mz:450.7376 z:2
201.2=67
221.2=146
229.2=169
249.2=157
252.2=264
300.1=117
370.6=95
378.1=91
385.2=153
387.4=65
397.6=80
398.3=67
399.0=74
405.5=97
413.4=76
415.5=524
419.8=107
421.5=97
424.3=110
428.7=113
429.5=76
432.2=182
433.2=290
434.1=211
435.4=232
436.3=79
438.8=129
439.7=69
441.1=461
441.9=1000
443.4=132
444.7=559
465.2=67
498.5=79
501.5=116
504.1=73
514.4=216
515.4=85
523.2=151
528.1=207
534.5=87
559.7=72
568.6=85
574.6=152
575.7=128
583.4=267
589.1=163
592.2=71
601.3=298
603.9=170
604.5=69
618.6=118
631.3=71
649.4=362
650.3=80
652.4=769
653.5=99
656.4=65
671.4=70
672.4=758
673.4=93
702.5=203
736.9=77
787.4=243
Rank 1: LDASESLR(+10) [confident]
Chemical formula: C30[13C]6H63N7[15N]4O15
Calculated mass: 899.4588 Da
Error: +2.1 ppm
Residues the ladder does not order: S6-R8
Fragment matches: {"201.2": "a2", "229.2": "b2", "300.1": "b3", "385.2": "y3", "387.4": "b4", "441.9": "precursor-H2O(2+)", "514.4": "y4", "515.4": "y4 isotope", "601.3": "y5", "672.4": "y6", "673.4": "y6 isotope", "787.4": "y7"}

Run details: The material is from Mus musculus. The sample: strain: MIN6; material: cell lysate; treatment: RNA pull-down; bait: Pax6os1 (heavy) mixed with Slc16a1 3' UTR control (light). Proteins were cut into peptides with trypsin. Acquisition details: instrument Orbitrap Fusion, fragmentation CID. MS2 resolution: low (0.5 m/z tolerance).